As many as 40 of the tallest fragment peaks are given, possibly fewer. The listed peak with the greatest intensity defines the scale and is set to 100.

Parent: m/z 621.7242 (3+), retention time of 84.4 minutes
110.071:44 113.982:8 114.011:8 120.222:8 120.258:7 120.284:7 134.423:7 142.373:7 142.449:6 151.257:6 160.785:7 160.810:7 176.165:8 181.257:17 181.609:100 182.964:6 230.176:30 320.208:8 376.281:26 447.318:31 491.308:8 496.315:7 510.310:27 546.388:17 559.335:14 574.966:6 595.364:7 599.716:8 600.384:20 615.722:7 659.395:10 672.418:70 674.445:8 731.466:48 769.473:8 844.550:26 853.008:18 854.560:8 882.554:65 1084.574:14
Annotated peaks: imm(H) 110.071, y(1) 376.281, y(2) 447.318, y(7)++ 491.308, b(7)++ 510.310, y(3) 546.388, b(3) 559.335, b(9)++ 595.364, prec-H2O+++ 615.722, b(10)++ 659.395, b(4) 672.418, y(4) 674.445, y(5) 731.466, b(5) 769.473, y(6) 844.550, a(6) 854.560, b(6) 882.554
Peptide call: (+229.16)-ESLLPLHLGQVAK(+229.16)
Confidence in the match: secure, 99%
Modified residues: a TMT 6/10/11-plex tag on the N-terminus and a TMT 6/10/11-plex tag on K13
Molecular formula: C80[13C]8H149N19[15N]2O22
Mass error: +6.0 ppm
Bonds covered: 10 of 12
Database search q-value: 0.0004
From protein: Siroheme synthase (cysG, P0AEA9)
Protein positions: 144-156
Measured neutral mass: 1862.151 Da

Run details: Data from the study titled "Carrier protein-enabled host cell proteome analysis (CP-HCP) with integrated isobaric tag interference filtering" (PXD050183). The sample material stems from Escherichia coli. Recorded for this sample: strain: DH5-alpha; material: cell lysate digest; medium: LB broth. Enzyme: trypsin. MS instrument: Orbitrap Fusion | fragmentation: HCD.